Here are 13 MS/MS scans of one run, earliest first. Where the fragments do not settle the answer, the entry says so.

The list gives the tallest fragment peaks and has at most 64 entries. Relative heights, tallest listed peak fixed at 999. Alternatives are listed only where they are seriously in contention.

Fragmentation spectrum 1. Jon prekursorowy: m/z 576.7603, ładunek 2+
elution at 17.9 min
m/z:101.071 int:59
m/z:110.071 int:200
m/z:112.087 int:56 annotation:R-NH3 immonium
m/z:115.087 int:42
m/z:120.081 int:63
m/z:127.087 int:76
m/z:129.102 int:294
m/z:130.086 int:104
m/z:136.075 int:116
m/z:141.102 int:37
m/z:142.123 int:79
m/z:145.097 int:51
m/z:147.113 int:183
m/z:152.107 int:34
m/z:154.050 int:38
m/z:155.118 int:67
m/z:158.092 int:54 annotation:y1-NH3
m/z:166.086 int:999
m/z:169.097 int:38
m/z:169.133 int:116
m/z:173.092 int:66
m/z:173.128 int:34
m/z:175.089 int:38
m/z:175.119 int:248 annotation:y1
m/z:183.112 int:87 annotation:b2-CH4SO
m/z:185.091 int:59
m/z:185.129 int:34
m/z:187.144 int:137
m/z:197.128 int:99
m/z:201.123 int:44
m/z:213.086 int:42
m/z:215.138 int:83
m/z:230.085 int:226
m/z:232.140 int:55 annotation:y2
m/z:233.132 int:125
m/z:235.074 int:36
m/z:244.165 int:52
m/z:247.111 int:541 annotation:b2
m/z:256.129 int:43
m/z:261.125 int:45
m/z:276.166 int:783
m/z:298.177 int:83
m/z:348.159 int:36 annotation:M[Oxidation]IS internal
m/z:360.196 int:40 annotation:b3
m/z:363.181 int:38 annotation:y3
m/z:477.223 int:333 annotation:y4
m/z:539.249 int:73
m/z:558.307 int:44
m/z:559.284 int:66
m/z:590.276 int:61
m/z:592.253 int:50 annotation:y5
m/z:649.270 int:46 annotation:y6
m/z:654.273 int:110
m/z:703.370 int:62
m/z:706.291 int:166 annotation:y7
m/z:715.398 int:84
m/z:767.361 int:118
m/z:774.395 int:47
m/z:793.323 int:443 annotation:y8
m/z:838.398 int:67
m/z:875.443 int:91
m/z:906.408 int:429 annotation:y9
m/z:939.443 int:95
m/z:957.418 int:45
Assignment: VM[Oxidation]ISGGN[Deamidated]NMGR [secure]
Precursor mass error: -0.2 ppm
Order not fixed by the main ion series: V1-M2

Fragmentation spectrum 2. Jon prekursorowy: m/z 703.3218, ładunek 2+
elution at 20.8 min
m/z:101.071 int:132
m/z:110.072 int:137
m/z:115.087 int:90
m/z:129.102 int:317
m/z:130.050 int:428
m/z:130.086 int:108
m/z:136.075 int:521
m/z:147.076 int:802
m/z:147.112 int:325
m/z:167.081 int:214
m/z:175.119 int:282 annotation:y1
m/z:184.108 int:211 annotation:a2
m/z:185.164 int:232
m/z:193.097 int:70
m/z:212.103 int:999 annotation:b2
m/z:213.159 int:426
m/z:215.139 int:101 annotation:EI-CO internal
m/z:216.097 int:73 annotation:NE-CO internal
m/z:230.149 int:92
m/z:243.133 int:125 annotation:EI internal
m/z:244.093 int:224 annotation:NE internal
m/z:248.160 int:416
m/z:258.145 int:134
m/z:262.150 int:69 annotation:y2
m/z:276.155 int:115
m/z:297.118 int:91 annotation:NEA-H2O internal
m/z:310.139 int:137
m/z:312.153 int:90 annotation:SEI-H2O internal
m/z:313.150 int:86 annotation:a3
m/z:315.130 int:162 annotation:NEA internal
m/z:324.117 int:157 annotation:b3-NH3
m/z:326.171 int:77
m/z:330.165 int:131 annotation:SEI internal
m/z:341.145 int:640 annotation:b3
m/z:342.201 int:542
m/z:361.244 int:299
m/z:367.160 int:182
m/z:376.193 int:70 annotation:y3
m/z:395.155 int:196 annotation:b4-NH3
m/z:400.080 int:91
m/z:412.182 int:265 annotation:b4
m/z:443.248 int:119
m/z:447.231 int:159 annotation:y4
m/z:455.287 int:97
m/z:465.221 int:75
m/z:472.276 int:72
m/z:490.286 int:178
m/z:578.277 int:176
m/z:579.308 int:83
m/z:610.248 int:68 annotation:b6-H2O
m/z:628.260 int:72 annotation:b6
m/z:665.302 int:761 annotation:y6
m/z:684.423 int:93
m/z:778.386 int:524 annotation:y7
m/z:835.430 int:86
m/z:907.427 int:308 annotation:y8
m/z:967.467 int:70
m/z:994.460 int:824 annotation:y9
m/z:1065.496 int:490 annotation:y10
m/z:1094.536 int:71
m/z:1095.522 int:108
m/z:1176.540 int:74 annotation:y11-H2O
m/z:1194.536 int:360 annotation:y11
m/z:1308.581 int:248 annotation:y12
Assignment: PNEASEISMANSR [secure]
Precursor mass error: -0.9 ppm
Peptide ends: one end was not made by the enzyme
Order not fixed by the main ion series: S8-M9

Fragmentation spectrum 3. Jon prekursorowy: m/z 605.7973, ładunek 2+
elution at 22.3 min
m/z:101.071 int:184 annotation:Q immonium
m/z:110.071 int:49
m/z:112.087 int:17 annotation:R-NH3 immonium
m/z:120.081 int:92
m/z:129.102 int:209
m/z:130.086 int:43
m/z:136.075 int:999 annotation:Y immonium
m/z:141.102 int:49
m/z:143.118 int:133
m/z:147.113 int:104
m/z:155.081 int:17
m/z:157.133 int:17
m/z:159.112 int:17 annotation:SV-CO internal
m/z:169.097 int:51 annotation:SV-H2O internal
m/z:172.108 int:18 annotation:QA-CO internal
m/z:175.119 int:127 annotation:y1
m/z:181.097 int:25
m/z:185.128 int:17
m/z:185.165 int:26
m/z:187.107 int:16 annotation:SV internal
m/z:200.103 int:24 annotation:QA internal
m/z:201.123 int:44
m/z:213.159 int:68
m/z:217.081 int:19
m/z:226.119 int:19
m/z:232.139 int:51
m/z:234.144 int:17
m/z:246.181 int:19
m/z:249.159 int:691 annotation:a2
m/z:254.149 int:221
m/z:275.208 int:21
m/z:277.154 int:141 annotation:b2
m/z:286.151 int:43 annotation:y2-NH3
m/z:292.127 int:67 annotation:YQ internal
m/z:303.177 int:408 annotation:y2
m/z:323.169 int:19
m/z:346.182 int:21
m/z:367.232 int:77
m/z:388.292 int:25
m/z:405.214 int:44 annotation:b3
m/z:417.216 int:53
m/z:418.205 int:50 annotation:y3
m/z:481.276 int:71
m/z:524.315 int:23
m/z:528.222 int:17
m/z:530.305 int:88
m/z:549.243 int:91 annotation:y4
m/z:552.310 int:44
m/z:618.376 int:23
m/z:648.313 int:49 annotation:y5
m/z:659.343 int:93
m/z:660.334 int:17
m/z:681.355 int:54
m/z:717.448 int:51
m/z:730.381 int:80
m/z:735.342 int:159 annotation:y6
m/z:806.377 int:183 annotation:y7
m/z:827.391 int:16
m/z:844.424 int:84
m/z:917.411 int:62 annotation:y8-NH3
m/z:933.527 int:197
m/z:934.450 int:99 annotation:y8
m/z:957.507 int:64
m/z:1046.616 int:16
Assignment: LYQASVMDQR [secure]
Precursor mass error: -1.0 ppm
Peptide ends: one end was not made by the enzyme
Order not fixed by the main ion series: L1-Y2

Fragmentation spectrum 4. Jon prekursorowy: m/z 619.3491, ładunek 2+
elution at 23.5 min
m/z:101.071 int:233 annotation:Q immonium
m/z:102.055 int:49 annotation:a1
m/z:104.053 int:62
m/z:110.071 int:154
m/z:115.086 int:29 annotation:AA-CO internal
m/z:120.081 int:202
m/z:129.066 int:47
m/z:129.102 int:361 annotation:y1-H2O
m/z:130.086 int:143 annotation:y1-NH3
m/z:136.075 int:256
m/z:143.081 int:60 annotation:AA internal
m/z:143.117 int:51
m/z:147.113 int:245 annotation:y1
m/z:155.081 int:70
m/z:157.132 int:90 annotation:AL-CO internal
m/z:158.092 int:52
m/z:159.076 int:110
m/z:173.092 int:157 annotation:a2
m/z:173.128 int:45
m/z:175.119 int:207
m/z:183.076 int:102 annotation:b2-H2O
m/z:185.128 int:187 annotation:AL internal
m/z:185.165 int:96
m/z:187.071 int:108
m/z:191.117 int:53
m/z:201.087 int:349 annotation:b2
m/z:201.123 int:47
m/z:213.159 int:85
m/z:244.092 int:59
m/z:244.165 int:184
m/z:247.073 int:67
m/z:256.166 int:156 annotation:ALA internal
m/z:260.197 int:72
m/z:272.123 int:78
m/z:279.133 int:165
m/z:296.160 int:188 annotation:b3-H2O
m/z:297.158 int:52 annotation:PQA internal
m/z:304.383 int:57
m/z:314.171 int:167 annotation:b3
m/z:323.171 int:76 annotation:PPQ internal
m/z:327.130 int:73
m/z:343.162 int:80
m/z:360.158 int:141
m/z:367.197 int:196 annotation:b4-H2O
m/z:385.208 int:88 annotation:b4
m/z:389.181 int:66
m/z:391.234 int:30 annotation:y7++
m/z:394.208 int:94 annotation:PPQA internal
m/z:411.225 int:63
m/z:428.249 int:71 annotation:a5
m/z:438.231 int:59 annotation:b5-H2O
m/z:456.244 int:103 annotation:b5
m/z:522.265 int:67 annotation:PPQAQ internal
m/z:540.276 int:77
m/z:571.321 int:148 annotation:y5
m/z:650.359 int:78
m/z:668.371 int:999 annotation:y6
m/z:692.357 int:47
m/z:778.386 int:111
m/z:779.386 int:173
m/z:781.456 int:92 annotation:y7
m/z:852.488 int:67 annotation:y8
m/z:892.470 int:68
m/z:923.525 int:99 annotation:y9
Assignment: EALAALPPQAQK via the M+1 peak [secure]
Order not fixed by the main ion series: E1-A2, P8-Q11

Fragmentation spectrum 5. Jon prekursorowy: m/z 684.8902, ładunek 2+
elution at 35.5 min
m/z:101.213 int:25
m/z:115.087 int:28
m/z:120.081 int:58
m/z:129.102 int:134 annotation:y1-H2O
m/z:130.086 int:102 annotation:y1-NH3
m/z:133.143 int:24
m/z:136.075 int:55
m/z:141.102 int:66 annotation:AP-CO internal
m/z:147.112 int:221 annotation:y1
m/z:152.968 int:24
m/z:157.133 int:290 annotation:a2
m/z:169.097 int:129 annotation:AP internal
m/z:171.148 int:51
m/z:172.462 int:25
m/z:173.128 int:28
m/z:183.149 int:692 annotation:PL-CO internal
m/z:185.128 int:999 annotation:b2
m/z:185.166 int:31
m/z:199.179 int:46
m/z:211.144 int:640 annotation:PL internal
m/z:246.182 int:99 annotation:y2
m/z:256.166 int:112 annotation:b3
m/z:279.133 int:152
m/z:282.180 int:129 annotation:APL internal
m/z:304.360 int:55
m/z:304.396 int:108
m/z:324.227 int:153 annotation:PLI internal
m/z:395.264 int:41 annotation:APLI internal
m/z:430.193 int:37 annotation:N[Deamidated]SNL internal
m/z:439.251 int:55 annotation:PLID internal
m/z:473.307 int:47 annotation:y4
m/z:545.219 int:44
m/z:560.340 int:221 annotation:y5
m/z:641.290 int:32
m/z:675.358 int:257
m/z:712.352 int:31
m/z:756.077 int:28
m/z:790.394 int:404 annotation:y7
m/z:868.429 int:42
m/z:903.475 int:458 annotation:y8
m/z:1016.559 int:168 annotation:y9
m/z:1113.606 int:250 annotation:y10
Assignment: IAAPLIDN[Deamidated]SNLVK [secure]
Precursor mass error: -0.1 ppm
Order not fixed by the main ion series: I1-A2, D7-N8, N10-L11

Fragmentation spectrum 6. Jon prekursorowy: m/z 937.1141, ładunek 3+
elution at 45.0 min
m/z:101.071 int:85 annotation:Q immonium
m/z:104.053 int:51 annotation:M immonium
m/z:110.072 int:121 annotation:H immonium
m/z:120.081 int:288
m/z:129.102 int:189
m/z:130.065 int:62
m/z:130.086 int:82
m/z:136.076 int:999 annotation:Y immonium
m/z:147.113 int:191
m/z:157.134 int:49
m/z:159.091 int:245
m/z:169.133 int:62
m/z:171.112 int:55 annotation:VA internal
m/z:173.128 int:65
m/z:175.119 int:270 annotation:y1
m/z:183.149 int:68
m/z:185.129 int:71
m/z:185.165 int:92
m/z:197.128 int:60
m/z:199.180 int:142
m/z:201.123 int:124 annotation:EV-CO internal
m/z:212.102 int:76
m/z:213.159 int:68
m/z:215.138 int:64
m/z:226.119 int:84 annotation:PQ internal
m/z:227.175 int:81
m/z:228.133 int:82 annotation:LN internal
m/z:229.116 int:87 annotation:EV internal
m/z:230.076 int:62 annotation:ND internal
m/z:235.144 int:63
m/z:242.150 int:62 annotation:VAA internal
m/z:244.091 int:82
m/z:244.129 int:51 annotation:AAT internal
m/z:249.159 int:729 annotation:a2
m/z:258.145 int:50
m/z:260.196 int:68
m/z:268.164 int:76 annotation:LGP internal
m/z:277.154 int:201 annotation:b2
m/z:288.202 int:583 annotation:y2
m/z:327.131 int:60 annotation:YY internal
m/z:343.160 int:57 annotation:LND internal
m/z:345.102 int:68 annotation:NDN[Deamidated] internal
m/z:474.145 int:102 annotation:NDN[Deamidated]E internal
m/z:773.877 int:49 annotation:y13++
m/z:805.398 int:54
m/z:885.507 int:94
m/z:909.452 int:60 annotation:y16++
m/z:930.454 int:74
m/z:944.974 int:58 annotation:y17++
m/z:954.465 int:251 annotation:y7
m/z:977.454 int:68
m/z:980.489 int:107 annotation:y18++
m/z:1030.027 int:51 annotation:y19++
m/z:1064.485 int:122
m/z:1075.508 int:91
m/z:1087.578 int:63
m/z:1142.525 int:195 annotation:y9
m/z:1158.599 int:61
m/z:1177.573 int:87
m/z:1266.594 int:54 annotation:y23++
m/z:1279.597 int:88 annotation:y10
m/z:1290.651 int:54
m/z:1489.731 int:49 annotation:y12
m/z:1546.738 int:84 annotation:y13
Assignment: YLNDN[Deamidated]EVAATGLGPLHGMPQYYDLR via the M+1 peak [uncertain]; else YLN[Deamidated]DNEVAATGLGPLHGMPQYYDLR via the M+1 peak [uncertain]

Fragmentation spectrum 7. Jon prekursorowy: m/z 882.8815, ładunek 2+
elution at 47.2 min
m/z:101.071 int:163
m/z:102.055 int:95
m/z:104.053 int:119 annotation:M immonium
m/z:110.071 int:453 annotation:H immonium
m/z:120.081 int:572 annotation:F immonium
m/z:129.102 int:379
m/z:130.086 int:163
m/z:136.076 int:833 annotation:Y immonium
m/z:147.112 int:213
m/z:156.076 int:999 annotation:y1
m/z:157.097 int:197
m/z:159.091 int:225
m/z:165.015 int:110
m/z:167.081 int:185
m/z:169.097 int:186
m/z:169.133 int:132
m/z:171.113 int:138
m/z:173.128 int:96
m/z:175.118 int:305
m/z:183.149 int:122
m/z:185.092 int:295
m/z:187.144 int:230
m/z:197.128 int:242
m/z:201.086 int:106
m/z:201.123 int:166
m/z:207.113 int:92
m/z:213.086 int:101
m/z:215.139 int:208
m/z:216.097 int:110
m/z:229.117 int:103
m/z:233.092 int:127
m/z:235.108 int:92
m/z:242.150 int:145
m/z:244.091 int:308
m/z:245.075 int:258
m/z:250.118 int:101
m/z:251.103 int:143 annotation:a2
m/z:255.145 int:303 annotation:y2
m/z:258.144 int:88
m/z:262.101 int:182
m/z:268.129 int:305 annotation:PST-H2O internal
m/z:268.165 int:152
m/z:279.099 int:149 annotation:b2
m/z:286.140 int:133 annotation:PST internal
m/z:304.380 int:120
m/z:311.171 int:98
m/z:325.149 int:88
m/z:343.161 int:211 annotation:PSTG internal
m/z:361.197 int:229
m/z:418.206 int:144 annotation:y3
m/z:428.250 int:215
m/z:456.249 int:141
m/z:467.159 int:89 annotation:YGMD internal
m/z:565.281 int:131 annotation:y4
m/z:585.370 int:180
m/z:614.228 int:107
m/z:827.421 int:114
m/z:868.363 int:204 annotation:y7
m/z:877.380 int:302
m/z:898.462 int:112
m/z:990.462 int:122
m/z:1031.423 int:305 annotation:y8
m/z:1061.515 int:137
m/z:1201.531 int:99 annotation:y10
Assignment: YDPSTGIYGMDFYVH [secure]
Precursor mass error: -0.9 ppm
Peptide ends: one end was not made by the enzyme
Order not fixed by the main ion series: Y1-D2, P3-T5, G6-I7, G9-D11

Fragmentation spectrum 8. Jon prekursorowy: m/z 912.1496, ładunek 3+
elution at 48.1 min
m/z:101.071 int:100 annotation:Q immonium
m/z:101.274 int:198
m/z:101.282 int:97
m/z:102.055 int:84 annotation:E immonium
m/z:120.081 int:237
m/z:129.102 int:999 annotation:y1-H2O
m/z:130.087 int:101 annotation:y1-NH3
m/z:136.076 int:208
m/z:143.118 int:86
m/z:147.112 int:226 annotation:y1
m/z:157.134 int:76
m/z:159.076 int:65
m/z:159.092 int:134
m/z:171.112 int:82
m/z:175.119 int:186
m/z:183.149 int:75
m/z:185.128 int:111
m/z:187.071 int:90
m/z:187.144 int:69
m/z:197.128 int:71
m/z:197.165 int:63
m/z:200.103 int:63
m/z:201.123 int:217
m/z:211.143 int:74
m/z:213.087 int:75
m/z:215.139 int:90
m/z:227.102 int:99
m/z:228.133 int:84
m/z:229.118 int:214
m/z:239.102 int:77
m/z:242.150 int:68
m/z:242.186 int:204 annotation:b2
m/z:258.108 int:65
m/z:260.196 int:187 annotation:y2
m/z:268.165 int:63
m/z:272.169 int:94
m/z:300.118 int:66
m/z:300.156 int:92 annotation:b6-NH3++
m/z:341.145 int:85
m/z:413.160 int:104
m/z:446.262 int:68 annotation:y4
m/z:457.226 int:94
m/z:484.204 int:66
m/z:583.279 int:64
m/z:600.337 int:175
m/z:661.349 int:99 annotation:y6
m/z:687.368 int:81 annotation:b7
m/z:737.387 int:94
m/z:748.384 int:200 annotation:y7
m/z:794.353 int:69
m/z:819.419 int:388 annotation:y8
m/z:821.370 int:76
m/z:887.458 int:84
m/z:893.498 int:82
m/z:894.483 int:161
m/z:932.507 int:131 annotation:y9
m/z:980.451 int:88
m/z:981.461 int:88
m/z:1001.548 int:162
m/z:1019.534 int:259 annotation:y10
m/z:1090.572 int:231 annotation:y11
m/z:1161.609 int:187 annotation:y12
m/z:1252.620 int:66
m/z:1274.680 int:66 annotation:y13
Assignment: LKSDATAAESKVEELAASIASSQADLK via the M+1 peak [secure]
Order not fixed by the main ion series: L1-K2, S3-A7, A8-E14, S22-Q23, A24-D25

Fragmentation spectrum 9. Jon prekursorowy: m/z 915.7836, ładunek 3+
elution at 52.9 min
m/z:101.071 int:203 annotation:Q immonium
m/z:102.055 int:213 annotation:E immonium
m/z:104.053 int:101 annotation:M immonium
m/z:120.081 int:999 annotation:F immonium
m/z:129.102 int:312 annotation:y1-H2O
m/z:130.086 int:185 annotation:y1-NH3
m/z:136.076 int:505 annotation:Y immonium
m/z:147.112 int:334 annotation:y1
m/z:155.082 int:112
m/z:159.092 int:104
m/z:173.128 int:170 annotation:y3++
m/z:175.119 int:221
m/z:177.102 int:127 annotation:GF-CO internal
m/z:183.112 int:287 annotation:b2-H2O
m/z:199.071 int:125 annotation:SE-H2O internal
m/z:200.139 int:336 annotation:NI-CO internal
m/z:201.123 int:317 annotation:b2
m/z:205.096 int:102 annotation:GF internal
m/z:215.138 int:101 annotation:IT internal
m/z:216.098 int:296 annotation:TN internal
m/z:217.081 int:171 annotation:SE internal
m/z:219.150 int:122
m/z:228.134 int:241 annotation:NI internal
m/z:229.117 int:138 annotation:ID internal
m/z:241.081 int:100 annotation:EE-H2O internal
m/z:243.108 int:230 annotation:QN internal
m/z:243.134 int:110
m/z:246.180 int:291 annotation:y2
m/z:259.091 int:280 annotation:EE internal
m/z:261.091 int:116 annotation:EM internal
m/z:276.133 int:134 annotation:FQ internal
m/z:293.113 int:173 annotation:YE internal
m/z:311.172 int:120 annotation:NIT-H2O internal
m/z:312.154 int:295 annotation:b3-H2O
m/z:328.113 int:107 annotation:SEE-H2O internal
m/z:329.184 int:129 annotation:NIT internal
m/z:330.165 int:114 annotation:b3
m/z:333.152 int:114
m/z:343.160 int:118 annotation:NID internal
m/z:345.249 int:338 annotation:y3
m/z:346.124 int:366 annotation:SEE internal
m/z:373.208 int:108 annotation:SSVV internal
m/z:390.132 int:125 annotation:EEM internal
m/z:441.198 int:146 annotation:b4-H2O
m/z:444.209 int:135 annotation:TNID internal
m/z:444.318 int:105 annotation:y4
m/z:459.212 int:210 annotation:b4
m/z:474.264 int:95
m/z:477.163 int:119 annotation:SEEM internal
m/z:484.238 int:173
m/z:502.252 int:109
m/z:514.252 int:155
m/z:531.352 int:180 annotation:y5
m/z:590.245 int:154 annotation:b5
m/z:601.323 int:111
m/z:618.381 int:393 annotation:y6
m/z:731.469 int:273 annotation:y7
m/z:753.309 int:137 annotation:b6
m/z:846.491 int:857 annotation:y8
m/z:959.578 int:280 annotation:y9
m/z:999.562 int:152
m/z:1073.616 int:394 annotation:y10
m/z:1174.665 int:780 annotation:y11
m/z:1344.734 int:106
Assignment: LSEEMYEEGFQNITNIDISSVVVK via the M+1 peak [probable]
Order not fixed by the main ion series: L1-S2, E7-I13

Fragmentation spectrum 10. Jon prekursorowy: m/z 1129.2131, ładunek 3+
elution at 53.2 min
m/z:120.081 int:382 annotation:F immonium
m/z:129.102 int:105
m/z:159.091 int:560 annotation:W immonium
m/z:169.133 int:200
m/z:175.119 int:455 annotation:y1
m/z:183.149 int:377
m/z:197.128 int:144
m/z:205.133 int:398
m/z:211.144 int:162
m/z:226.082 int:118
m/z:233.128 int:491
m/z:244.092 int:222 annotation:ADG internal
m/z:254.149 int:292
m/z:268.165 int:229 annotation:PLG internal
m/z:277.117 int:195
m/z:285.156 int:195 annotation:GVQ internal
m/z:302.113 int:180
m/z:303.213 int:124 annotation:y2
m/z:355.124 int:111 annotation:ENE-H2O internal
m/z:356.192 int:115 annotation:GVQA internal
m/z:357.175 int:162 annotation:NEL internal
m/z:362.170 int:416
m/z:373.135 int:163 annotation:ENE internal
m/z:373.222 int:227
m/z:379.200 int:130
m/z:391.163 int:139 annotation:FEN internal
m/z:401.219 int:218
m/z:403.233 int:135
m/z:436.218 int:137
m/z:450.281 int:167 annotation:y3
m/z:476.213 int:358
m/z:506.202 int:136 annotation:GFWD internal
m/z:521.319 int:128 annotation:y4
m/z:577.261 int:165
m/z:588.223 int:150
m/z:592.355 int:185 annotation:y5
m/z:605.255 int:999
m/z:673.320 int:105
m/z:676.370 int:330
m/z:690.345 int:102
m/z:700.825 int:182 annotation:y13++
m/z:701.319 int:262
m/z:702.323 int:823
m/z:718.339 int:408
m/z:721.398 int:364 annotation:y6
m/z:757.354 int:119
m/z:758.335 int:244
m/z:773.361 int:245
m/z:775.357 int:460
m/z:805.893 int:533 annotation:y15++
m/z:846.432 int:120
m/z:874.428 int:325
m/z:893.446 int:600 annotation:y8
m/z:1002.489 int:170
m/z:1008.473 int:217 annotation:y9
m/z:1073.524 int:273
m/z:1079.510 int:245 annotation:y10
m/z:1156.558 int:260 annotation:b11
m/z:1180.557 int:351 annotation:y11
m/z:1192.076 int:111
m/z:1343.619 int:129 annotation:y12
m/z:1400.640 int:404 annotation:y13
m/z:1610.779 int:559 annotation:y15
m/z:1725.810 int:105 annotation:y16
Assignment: AFENELGVQAPLGFWDPIGYTADGDEAAFKR via the M+1 peak [probable]
Order not fixed by the main ion series: A1-P11, L12-W15, P17-I18, G24-D25

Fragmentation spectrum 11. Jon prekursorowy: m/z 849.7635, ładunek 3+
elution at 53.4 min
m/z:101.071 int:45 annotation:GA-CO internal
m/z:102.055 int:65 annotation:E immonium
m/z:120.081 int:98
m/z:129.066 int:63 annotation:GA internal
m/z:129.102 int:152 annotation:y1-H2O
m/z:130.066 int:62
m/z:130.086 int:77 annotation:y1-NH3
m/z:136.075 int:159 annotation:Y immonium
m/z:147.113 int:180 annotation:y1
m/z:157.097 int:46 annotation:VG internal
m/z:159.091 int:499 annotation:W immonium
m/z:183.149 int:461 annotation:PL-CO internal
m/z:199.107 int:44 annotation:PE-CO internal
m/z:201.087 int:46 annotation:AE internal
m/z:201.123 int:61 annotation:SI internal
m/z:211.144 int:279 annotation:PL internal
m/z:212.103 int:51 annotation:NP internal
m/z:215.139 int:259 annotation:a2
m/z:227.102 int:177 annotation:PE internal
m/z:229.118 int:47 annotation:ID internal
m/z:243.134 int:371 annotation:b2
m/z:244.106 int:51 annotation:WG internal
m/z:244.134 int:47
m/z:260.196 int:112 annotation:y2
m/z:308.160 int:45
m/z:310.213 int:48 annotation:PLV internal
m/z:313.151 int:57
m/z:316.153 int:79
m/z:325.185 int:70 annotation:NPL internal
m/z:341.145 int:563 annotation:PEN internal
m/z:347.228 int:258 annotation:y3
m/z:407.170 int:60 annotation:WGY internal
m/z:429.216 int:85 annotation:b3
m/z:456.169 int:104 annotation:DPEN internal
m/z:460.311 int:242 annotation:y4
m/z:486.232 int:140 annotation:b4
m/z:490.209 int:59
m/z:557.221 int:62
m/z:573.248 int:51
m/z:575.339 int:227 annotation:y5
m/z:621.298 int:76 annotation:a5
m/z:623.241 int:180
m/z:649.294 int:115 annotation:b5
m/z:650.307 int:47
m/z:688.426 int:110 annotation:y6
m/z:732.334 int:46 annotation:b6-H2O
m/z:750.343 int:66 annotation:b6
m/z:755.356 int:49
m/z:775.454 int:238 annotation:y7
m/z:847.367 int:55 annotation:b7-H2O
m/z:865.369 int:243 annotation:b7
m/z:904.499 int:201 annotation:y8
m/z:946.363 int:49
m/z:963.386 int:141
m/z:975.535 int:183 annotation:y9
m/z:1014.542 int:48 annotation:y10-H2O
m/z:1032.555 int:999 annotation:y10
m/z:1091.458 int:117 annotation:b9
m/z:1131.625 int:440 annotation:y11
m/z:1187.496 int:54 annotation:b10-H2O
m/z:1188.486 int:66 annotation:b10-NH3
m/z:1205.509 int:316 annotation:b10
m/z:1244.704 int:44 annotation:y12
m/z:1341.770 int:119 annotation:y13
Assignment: IEWGYTDPENPLVGAESIDLSLK via the M+1 peak [secure]
Order not fixed by the main ion series: I1-E2, P8-E9

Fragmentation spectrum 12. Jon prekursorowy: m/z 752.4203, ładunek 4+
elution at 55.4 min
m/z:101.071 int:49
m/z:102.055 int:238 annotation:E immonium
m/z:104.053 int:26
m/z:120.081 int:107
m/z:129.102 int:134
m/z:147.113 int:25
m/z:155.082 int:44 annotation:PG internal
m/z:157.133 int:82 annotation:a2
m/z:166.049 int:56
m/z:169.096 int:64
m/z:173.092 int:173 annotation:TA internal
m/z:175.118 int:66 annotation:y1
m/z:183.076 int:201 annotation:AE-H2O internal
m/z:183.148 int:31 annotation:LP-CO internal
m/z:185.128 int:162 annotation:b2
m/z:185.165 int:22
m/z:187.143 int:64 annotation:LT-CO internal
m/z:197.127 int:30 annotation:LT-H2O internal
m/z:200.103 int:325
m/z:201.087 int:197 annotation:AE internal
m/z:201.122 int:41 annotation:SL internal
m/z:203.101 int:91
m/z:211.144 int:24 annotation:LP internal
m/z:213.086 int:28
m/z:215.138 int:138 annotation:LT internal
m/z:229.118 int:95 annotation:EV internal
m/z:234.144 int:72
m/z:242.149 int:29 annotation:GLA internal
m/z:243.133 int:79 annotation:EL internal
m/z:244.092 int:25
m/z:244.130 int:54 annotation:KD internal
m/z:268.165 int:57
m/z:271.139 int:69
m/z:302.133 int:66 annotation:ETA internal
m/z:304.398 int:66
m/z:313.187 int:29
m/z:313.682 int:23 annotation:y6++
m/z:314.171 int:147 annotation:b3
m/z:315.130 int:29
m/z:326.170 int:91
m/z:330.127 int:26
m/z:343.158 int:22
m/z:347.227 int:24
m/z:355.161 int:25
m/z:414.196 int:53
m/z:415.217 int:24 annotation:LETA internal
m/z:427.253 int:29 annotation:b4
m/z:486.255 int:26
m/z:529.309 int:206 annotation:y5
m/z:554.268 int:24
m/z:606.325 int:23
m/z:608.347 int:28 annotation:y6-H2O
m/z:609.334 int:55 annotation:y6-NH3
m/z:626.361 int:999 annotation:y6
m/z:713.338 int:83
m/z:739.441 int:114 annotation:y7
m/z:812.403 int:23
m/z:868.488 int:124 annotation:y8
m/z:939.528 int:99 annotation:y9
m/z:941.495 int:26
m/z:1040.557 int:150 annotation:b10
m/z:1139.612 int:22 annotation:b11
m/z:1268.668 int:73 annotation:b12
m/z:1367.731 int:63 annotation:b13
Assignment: LAELGLAKDEVEVLETAALTAELPPGSLR via the M+1 peak [probable]
Order not fixed by the main ion series: L1-A2, G5-E10, L14-T20, P25-L28

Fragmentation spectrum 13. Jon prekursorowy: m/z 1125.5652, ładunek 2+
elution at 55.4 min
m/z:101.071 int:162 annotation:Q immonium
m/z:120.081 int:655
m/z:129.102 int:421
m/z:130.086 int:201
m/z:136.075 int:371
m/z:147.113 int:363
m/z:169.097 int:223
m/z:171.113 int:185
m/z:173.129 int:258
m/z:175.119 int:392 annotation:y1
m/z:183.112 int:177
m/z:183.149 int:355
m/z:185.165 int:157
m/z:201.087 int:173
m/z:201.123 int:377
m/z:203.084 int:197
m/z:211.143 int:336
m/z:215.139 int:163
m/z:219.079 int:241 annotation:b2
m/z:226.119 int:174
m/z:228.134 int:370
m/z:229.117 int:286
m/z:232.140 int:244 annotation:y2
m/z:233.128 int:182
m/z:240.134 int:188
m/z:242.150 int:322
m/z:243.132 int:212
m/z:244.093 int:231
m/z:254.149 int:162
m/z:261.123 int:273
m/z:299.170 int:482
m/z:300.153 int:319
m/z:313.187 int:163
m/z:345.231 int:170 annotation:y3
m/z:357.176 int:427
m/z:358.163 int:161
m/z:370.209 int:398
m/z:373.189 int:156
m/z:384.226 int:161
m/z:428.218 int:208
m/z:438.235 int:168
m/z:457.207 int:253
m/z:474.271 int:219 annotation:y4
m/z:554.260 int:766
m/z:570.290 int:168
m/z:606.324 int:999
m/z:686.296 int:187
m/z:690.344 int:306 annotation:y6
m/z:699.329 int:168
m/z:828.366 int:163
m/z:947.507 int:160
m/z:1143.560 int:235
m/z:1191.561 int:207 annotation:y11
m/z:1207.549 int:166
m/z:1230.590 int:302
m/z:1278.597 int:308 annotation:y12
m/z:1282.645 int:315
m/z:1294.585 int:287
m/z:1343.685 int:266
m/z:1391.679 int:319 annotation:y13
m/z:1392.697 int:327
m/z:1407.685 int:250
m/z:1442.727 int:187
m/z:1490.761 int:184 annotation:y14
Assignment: AM[Oxidation]LQDLAVLSGAEMISEELGR via the M+1 peak [favoured]

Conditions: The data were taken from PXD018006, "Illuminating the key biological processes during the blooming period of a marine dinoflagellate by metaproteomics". In terms of species, the sample is from Prorocentrum donghaiense. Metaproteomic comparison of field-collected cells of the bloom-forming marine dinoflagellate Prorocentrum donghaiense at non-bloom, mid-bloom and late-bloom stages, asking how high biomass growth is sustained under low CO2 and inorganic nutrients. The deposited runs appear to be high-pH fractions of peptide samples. The sample: material: cells (field phytoplankton); setting: coastal sea, dinoflagellate bloom area; extract: tryptic peptides, high-pH reversed-phase fraction. Protein cleavage by trypsin. The spectra come from Q Exactive HF, and fragmentation was by HCD.